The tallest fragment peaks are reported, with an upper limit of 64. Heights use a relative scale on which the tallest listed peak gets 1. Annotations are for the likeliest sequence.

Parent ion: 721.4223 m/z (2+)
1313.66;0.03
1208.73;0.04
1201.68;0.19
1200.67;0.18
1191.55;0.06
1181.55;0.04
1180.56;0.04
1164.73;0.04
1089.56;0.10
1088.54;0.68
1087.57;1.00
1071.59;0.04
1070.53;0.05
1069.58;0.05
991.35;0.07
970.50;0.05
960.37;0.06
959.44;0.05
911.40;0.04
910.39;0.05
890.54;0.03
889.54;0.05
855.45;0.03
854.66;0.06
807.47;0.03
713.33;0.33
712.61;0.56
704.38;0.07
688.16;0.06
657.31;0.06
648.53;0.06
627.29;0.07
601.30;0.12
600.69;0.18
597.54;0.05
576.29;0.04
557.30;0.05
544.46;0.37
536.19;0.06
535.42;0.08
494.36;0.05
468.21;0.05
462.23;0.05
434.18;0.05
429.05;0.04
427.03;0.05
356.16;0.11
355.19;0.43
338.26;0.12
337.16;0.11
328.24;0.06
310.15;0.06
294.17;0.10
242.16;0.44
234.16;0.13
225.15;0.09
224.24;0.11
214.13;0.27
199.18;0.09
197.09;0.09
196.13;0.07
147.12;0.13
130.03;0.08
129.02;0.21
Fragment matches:
| m/z | ion |
|---|---|
| 147.12 | y1 +K |
| 234.16 | y2 +S |
| 889.54 | y8 |
| 1087.57 | y10 +PT |
| 544.46 | y10(2+) |
| 1200.67 | y11 +L |
| 600.69 | y11(2+) |
| 1313.66 | y12 +L |
| 657.31 | y12(2+) |
| 242.16 | b2 +QL |
| 355.19 | b3 +L |
| 1208.73 | b11 |
| 129.02 | y1-H2O |
| 1069.58 | y10-H2O |
| 1070.53 | y10-NH3 |
| 224.24 | b2-H2O |
| 337.16 | b3-H2O |
| 338.26 | b3-NH3 |
| 214.13 | a2 |
| 535.42 | y10-H2O(2+) or b5-H2O |
| 712.61 | parent-H2O(2+) |
| 713.33 | parent-NH3(2+) |
| 356.16 | b3 iso1 |
| 1071.59 | y10-NH3 iso1 |
| 1088.54 | y10 iso1 |
ID: QLLPTGLRESISK (prob. 0.99)
Modifications: none
Elemental formula: C63H112N18O20
Calculated monoisotopic mass: 1440.8300 Da
Share of listed intensity explained: 70%
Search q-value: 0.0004
Stretches of unproven order: P4-T5, G6-I11

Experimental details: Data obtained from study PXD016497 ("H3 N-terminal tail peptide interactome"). Material from Xenopus laevis was analysed. Experimental condition: material: egg extract; extract: biotinylated H3.3 N-terminal tail peptide pull-down, streptavidin beads. The protease used was trypsin. MS2 spectra: HCD, acquired on Orbitrap Fusion. MS2 resolution: low (0.5 m/z tolerance).